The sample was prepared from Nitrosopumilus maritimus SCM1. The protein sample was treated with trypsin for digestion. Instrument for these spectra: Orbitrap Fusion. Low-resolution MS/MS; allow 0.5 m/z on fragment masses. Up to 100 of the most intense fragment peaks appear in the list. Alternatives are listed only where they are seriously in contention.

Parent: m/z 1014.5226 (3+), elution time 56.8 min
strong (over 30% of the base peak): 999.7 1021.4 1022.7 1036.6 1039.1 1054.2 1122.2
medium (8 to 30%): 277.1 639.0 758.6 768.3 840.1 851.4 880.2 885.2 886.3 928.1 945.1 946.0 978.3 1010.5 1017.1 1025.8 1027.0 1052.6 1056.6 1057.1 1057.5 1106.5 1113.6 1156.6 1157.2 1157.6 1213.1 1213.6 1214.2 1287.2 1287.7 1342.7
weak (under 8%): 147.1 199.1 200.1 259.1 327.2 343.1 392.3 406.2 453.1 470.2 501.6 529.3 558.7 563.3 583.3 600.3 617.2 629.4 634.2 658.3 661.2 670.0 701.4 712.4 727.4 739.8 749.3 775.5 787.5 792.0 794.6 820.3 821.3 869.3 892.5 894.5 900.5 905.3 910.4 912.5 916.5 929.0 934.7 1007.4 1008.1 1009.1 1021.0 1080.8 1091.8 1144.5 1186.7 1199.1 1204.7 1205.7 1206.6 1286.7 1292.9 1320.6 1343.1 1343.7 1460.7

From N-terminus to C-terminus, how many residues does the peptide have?
Residue count: 31.

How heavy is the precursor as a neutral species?
Neutral mass: 3040.546 Da; formula: (m/z − 1.00728) × 3.

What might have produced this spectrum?
GLGNQFLSIAAQSDALLHVVDASGGIDSTGK 99%

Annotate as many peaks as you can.
y1 147.1; y4 392.3; y10 892.5; y11 1007.4; y12 1106.5; y13 1205.7; y14 1342.7; y21^2 1021.4; y22^2 1056.6; y24^2 1156.6; y25^2 1213.6; y26^2 1286.7; b5 470.2; b6 617.2; b13 1287.7; b6-NH3 600.3; b7-H2O 712.4; y13 isotope 1206.6

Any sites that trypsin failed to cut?
No missed sites.

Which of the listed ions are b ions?
b5, b6 and b13.